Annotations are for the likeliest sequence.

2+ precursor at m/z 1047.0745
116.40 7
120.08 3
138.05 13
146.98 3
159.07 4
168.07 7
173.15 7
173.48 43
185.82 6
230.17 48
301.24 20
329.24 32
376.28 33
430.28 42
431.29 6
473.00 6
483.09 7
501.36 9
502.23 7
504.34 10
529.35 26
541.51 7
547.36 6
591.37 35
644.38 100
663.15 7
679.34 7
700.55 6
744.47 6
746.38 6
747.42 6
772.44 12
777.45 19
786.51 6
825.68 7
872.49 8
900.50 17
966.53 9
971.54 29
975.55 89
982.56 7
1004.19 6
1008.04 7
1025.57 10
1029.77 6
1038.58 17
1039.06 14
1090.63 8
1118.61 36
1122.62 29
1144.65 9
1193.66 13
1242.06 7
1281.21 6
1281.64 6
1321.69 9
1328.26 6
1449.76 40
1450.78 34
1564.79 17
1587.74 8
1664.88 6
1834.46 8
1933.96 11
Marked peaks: 376.28 [y1] | 504.34 [y2] | 591.37 [y3] | 777.45 [y4] | 975.55 [y6] | 1122.62 [y7] | 1193.66 [y8] | 1449.76 [y11] | 1564.79 [y12] | 329.24 [b1] | 430.28 [b2] | 529.35 [b3] | 644.38 [b4] | 772.44 [b6] | 900.50 [b7] | 971.54 [b8] | 1118.61 [b9] | 301.24 [a1] | 501.36 [a3] | 1038.58 [parent-17^2] | 120.08 [F immonium] | 230.17 [intact tag]
Assignment: (+229.16)-VTVN(+0.98)GAQAFPTWSQK(+229.16)
Certainty: confident
Modified residues: a TMT 6/10/11-plex tag on the N-terminus, deamidation on N4 and a TMT 6/10/11-plex tag on K15 | Explained intensity: 65% | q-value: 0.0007 | Protein match: Pherophorin domain-containing protein (CHLRE_12g551552v5, A0A2K3D739) | Taxon: Chlamydomonas reinhardtii | Precursor neutral mass: 2092.134 Da | Stretches of unproven order: G5-A6, P10-T11

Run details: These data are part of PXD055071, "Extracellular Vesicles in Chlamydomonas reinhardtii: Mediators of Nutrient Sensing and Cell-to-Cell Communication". The sample was prepared from Chlamydomonas reinhardtii. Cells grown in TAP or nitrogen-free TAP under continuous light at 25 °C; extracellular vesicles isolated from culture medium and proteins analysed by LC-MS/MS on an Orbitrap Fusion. Sample conditions: material: extracellular vesicles from culture medium. Proteolysis was carried out with trypsin. The instrument in this experiment was Orbitrap Fusion; ions were fragmented by HCD.